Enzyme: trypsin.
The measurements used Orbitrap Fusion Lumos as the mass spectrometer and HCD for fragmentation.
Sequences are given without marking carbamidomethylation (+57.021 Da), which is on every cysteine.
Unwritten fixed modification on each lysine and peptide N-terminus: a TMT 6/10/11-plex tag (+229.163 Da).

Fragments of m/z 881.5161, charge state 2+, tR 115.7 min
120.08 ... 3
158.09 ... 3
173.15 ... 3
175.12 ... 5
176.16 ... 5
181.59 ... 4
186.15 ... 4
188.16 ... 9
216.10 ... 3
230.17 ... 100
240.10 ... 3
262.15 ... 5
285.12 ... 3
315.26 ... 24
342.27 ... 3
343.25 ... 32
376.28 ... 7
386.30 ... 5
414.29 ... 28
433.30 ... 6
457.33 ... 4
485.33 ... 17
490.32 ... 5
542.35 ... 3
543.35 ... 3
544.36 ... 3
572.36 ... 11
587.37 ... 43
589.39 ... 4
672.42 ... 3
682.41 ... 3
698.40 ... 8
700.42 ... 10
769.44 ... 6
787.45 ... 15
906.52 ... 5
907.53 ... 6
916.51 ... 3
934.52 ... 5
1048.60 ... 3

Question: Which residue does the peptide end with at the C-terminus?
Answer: Lysine, i.e. K.

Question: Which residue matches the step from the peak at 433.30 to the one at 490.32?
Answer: Subtraction gives 57.02, which matches the residue mass of glycine (G) (57.02).

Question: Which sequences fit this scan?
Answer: IAASQSFLQPGGK (99%)

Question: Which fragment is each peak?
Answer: 376.28 -> y1+; 433.30 -> y2+; 490.32 -> y3+; 587.37 -> y4+; 343.25 -> b1+; 414.29 -> b2+; 485.33 -> b3+; 572.36 -> b4+; 700.42 -> b5+; 787.45 -> b6+; 934.52 -> b7+; 698.40 -> y5-NH3+; 682.41 -> b5-H2O+; 769.44 -> b6-H2O+; 916.51 -> b7-H2O+; 315.26 -> a1+; 386.30 -> a2+; 457.33 -> a3+; 544.36 -> a4+; 672.42 -> a5+; 906.52 -> a7+; 216.10 -> SQ internal; 120.08 -> immonium F; 230.17 -> intact tag; 907.53 -> a7+ isotope

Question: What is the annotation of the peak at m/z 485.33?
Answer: m/z 485.33: b3+, the first 3 residues (IAA), charge 1+.